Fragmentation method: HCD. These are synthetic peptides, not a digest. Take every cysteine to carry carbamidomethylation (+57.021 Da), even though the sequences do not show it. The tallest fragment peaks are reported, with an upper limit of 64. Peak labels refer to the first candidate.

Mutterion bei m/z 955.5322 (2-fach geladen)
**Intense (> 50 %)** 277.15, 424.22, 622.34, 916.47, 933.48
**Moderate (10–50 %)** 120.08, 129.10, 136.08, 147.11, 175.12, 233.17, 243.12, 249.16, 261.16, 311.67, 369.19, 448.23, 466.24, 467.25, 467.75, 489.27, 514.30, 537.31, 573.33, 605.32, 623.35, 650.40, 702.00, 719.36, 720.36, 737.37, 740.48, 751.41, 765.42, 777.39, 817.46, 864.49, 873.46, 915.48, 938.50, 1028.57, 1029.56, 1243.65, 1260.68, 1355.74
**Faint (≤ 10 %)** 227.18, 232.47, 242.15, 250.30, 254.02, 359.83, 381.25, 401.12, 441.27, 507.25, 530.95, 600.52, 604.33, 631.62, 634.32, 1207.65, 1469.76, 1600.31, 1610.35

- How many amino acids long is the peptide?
  A total of 16 residues.

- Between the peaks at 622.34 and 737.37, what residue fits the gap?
  That is a gap of 115.03, so it matches aspartate (D) (residue mass 115.03).

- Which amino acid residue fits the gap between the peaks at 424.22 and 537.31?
  The peaks are 113.09 apart, matching leucine or isoleucine (L/I) with residue mass 113.08.

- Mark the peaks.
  {"120.08": "immonium F", "136.08": "immonium Y", "175.12": "y1", "227.18": "int(LL)", "233.17": "int(LF-CO)", "249.16": "a2", "261.16": "int(LF)", "277.15": "b2", "424.22": "b3", "441.27": "int(LLDV)", "448.23": "int(GARY)", "467.25": "y8 2+", "489.27": "int(FLLD)", "537.31": "b4", "573.33": "y10 2+", "605.32": "y5-NH3", "622.34": "y5", "650.40": "b5", "719.36": "y6-H2O", "720.36": "y6-NH3", "737.37": "y6", "765.42": "b6", "817.46": "y14 2+", "864.49": "b7", "915.48": "y8-H2O", "916.47": "y8-NH3", "933.48": "y8", "1028.57": "y9-H2O", "1029.56": "y9-NH3", "1243.65": "y11-NH3", "1260.68": "y11", "1355.74": "y12-H2O"}

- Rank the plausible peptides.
  - YLFLLDVIPVDGARYR 99%

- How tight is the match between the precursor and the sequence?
  The computed m/z is 955.5304; the error is therefore +1.9 ppm.

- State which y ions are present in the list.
  y1, y5, y6, y8, y10, y11 and y14.